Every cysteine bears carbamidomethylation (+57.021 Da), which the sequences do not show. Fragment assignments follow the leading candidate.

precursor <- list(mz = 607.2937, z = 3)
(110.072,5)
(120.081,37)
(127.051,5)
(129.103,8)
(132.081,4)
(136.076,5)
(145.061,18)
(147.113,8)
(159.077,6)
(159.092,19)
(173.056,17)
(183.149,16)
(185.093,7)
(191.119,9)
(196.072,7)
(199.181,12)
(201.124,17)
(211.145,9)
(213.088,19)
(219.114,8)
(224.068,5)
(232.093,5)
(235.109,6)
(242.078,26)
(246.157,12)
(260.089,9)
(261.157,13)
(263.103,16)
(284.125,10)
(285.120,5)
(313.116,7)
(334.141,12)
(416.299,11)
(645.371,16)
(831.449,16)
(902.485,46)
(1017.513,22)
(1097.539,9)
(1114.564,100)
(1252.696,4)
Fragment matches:
120.081	imm(F)
129.103	y1-H2O
145.061	a2
147.113	y1
159.077	int SA
159.092	imm(W)
173.056	b2
183.149	int IP-CO
185.093	int PD-CO
191.119	int AF-CO
211.145	int IP
213.088	int PD
219.114	int AF
232.093	a3
235.109	int FD-CO
242.078	b3-H2O
260.089	b3
263.103	int FD
284.125	int PDA
313.116	b4-H2O
334.141	int AFD
416.299	y3
645.371	y5
831.449	y6
902.485	y7
1017.513	y8
1097.539	y9-NH3
1114.564	y9
Hits:
  N[+0.9840]GSAFDIPDAWNDRIK - confident, 98%
Modified residues: deamidation on N1; Elemental formula: C80H118N22O27; Explained intensity: 84%; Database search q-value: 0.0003; Protein: ABC transporter, solute-binding protein (FUT82_03110, A0A0B7GVX3); Observed mass: 1818.859 Da; Order not fixed by the main ion series: N1-G2, A4-I7, N12-D13, R14-I15

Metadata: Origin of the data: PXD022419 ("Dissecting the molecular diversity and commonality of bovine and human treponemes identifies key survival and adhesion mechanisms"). Sample conditions: material: cell pellet. Proteins were proteolysed with trypsin. Acquired on Q Exactive.